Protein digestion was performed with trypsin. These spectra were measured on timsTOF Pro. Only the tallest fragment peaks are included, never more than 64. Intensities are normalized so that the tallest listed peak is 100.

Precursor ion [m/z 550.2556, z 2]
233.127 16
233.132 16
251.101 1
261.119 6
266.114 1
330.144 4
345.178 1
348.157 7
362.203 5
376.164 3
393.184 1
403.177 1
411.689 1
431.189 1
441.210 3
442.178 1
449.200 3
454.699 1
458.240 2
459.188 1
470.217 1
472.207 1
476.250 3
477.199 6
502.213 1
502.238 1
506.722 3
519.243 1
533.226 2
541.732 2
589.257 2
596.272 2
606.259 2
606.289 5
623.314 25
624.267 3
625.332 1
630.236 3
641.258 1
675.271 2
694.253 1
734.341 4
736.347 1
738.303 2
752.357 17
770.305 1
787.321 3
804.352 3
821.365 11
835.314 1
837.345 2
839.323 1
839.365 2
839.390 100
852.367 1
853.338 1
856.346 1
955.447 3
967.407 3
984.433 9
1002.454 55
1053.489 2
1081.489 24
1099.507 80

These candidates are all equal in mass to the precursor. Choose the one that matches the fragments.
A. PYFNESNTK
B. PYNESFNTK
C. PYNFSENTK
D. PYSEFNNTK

D = PYSEFNNTK.

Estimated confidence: 0.99
What each peak is:
y7 839.390
precursor 1099.507
y8 1002.454
y5 623.314
y6 752.357
a2 233.127
y8-18 984.433
b3 348.157
b4 477.199
b2 261.119
y5-17 606.289
y3 362.203
b3-18 330.144
y6-18 734.341
y4 476.250
b5 624.267
int. FNN 376.164
a5 596.272
b6 738.303
y4-18 458.240
b5-18 606.259
y3-17 345.178
b7-17 835.314
b4-18 459.188
int. YS 251.101
y7-17^2+ 411.689